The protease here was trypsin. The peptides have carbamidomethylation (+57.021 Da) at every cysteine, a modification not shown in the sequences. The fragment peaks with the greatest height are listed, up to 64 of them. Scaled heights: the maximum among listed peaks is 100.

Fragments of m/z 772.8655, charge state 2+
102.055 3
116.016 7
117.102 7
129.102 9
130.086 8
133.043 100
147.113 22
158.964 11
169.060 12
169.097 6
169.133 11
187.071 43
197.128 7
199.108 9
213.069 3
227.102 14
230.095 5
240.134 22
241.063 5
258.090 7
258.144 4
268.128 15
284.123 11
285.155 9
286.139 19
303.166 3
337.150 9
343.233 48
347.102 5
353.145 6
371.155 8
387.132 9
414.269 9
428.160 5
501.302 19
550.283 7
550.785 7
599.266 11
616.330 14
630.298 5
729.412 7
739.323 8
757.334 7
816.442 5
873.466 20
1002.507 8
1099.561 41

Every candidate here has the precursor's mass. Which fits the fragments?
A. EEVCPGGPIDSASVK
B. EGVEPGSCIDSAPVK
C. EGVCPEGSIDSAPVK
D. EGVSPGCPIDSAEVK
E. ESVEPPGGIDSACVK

Choose C, EGVCPEGSIDSAPVK. b and y ions matched in the spectrum: 3 for A, 9 for B, 14 for C, 4 for D and 2 for E.

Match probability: 99%
Annotation: a1 102.055 | y1-18 129.102 | y1-17 130.086 | C(cam) immonium 133.043 | y1 147.113 | b2-18 169.060 | internal-AP 169.097 | internal-PV-28 169.133 | b2 187.071 | internal-PV 197.128 | internal-PE-28 199.108 | internal-PE 227.102 | internal-CP-28 230.095 | internal-CP 258.090 | a3 258.144 | b3-18 268.128 | internal-PEG 284.123 | b3 286.139 | y3 343.233 | internal-PEGS 371.155 | internal-CPE 387.132 | y4 414.269 | b4-18 428.160 | y5 501.302 | y11^2+ 550.283 | y11^2+ isotope 550.785 | internal-PEGSID 599.266 | y6 616.330 | y12^2+ 630.298 | y7 729.412 | y8 816.442 | y9 873.466 | y10 1002.507 | y11 1099.561